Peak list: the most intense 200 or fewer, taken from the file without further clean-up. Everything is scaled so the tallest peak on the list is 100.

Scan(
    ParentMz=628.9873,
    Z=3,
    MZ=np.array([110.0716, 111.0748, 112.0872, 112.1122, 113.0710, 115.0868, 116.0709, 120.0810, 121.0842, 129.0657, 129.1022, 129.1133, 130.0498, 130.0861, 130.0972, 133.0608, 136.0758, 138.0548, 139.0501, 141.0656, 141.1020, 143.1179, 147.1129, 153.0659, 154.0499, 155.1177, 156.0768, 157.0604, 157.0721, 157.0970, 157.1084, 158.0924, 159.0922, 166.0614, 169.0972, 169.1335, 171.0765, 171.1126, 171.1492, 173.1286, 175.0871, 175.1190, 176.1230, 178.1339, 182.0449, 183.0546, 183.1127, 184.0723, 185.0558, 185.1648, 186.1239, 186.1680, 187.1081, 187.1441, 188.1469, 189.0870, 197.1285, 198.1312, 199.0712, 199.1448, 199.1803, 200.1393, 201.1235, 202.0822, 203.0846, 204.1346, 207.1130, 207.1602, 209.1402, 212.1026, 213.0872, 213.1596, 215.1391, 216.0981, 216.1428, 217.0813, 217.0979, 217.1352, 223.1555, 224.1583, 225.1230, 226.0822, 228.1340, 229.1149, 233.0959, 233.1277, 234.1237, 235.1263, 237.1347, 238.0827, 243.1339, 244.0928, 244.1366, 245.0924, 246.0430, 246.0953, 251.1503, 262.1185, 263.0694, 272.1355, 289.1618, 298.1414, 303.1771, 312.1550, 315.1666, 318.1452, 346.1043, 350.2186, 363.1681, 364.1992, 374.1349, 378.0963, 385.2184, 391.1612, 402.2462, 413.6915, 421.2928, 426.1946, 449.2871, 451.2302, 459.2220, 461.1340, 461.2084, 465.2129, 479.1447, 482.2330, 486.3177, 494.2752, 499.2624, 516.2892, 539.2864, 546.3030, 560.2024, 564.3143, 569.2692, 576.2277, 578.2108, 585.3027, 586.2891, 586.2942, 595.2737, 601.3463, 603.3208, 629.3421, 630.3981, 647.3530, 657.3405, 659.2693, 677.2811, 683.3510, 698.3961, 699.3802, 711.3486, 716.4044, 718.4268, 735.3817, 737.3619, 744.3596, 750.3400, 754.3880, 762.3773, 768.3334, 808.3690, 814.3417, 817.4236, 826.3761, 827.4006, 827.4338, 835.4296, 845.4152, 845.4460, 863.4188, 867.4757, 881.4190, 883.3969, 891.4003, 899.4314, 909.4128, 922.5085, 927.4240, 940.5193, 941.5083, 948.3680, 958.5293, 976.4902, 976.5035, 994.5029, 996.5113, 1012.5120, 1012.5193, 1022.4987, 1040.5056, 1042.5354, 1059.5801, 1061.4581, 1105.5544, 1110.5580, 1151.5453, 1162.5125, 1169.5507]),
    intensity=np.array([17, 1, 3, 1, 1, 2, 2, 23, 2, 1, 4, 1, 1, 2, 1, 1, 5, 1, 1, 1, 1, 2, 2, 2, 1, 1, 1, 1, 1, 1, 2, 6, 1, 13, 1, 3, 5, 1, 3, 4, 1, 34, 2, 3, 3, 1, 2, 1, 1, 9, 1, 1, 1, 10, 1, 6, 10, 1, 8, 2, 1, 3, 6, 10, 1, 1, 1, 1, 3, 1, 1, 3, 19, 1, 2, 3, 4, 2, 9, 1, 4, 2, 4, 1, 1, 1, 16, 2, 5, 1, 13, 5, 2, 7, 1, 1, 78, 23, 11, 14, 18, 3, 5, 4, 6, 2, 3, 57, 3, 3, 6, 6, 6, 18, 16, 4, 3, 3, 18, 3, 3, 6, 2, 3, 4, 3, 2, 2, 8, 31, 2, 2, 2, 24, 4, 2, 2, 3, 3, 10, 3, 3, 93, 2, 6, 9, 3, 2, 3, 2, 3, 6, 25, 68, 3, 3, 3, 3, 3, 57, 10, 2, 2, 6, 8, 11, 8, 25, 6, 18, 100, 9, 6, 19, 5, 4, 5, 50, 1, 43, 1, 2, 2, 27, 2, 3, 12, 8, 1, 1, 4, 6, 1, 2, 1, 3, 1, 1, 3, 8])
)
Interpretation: LHVVDM(+15.99)DTIELSNLNR
Probability correct: 0.99
Monoisotopic mass: 1883.9411 Da
Explained intensity: 68%
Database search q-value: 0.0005
Neutral mass: 1883.940 Da
Order taken from the database: L1-H2
Marked peaks: 175.1190 [y1], 289.1618 [y2], 402.2462 [y3], 516.2892 [y4], 603.3208 [y5], 716.4044 [y6], 845.4460 [y7], 958.5293 [y8], 1059.5801 [y9], 251.1503 [b2], 350.2186 [b3], 449.2871 [b4], 564.3143 [b5], 711.3486 [b6], 826.3761 [b7], 413.6915 [b7²⁺], 927.4240 [b8], 1040.5056 [b9], 1169.5507 [b10], 157.1084 [y1-H2O], 158.0924 [y1-NH3], 272.1355 [y2-NH3], 385.2184 [y3-NH3], 499.2624 [y4-NH3], 586.2942 [y5-NH3], 698.3961 [y6-H2O], 699.3802 [y6-NH3], 827.4338 [y7-H2O], 940.5193 [y8-H2O], 941.5083 [y8-NH3], 546.3030 [b5-H2O], 647.3530 [b6-CH4SO], 762.3773 [b7-CH4SO], 808.3690 [b7-H2O], 909.4128 [b8-H2O], 976.5035 [b9-CH4SO], 1022.4987 [b9-H2O], 1105.5544 [b10-CH4SO], 1151.5453 [b10-H2O], 223.1555 [a2], 421.2928 [a4], 683.3510 [a6], 899.4314 [a8], 1012.5120 [a9], 171.1492 [internal-VV-CO], 173.1286 [internal-LS-CO], 183.1127 [internal-LS-H2O], 184.0723 [internal-SN-H2O], 187.1441 [internal-TI-CO], 189.0870 [internal-DT-CO], 197.1285 [internal-TI-H2O], 199.0712 [internal-DT-H2O], 199.1448 [internal-VV], 200.1393 [internal-NL-CO], 201.1235 [internal-LS], 202.0822 [internal-SN], 209.1402 [internal-HV-CO], 215.1391 [internal-TI], 217.0813 [internal-DT], 225.1230 [internal-IE-H2O], 228.1340 [internal-NL], 237.1347 [internal-HV], 243.1339 [internal-IE], 263.0694 [internal-DM(+15.99)], 315.1666 [internal-LSN], 378.0963 [internal-DM(+15.99)D], 451.2302 [internal-HVVD], 461.2084 [internal-VVDM(+15.99)], 479.1447 [internal-DM(+15.99)DT], 110.0716 [imm(H)], 112.0872 [imm(R-NH3)], 129.1133 [imm(R)], 111.0748 [imm(H) iso1], 176.1230 [y1 iso1], 188.1469 [internal-TI-CO iso1], 198.1312 [internal-TI-H2O iso1], 203.0846 [internal-SN iso1], 216.1428 [internal-TI iso1], 224.1583 [a2 iso1], 244.1366 [internal-IE iso1]

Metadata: Species in the dataset: Spodoptera frugiperda and Trichoplusia ni. Sample details: strain: Sf21; material: cells; extract: tryptic peptides, high pH reversed-phase prefractionated; method: MaxQuant Andromeda peak list, HCD FTMS. The peptides come from proteins digested with trypsin. Fragment m/z values are singly charged equivalents where a charge could be assigned, and as recorded otherwise.